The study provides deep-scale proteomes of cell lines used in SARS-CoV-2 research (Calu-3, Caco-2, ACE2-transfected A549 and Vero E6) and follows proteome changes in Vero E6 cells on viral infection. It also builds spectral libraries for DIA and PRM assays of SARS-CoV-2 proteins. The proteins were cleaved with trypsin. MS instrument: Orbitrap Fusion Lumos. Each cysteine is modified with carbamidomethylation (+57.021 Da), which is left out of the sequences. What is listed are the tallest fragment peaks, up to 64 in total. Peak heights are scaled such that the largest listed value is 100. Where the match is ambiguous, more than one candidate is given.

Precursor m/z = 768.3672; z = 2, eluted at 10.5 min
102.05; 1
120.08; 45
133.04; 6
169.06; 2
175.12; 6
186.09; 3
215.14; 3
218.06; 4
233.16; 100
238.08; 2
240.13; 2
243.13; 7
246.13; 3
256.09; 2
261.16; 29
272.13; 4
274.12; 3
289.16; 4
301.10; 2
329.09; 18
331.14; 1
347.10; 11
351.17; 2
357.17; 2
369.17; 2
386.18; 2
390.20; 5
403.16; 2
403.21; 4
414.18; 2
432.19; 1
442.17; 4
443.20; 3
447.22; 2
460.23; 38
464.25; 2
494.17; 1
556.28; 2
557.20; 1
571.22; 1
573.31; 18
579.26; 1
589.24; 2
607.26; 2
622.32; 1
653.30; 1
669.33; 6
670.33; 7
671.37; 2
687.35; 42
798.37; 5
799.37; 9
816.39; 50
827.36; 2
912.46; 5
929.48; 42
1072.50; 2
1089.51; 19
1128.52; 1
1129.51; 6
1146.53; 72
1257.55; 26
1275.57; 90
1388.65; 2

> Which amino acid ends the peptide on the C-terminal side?
That is arginine (R).

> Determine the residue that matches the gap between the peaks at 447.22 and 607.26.
For a gap of 160.04, the match is cysteine (C) with carbamidomethylation, with residue mass 160.03.

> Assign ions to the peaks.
{"175.12": "y1", "289.16": "y2", "460.23": "y4", "573.31": "y5", "687.35": "y6", "816.39": "y7", "929.48": "y8", "1089.51": "y9", "1146.53": "y10", "1275.57": "y11", "1388.65": "y12", "261.16": "b2", "390.20": "b3", "447.22": "b4", "607.26": "b5", "272.13": "y2-NH3", "386.18": "y3-NH3", "443.20": "y4-NH3", "556.28": "y5-NH3", "670.33": "y6-NH3", "799.37": "y7-NH3", "912.46": "y8-NH3", "1128.52": "y10-H2O", "1129.51": "y10-NH3", "1257.55": "y11-H2O", "233.16": "a2", "579.26": "a5", "215.14": "int. IE-CO", "218.06": "int. GC", "243.13": "int. IE", "329.09": "int. EGC-H2O", "331.14": "int. GCL", "347.10": "int. EGC", "357.17": "int. LEN", "102.05": "imm(E)", "120.08": "imm(F)", "133.04": "imm(C(cam))"}

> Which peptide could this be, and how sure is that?
1. FIEGCLENLGNNR (confident)